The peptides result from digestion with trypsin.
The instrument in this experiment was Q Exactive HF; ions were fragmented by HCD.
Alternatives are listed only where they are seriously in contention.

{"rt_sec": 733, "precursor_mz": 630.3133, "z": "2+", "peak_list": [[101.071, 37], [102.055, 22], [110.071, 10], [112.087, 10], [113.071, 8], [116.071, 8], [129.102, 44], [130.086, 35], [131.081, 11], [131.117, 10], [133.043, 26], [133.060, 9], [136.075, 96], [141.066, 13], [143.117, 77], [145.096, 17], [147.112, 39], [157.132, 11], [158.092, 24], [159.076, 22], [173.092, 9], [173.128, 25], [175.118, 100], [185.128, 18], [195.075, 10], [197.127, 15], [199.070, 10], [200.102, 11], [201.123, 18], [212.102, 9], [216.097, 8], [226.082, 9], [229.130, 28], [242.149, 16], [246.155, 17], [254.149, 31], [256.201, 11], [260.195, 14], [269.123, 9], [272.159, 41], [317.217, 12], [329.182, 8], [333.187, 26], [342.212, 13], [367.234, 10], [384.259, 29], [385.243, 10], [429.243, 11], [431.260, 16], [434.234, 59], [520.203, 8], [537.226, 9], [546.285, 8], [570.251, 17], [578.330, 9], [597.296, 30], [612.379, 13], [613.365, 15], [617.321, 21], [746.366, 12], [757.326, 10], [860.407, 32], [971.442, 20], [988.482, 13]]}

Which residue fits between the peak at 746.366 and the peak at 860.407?
It works out to 114.041, which fits asparagine (N) (residue mass 114.043).

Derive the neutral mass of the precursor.
1258.612 Da, from (m/z − 1.00728) × 2.

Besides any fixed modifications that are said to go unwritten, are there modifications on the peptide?
Modifications to report: none.

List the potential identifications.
{"ASIQNEADNGLK": "99%"}

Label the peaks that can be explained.
101.071 imm. Q | 102.055 imm. E | 129.102 y1-18 | 130.086 y1-17 | 131.081 a2 | 141.066 b2-18 | 147.112 y1 | 159.076 b2 | 254.149 b3-18 | 260.195 y2 | 272.159 b3 | 317.217 y3 | 329.182 int. SIQ | 431.260 y4 | 546.285 y5 | 617.321 y6 | 746.366 y7 | 860.407 y8 | 971.442 y9-17

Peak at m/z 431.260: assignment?
That's y4 at m/z 431.260, in other words the last 4 residues (NGLK), charge 1+.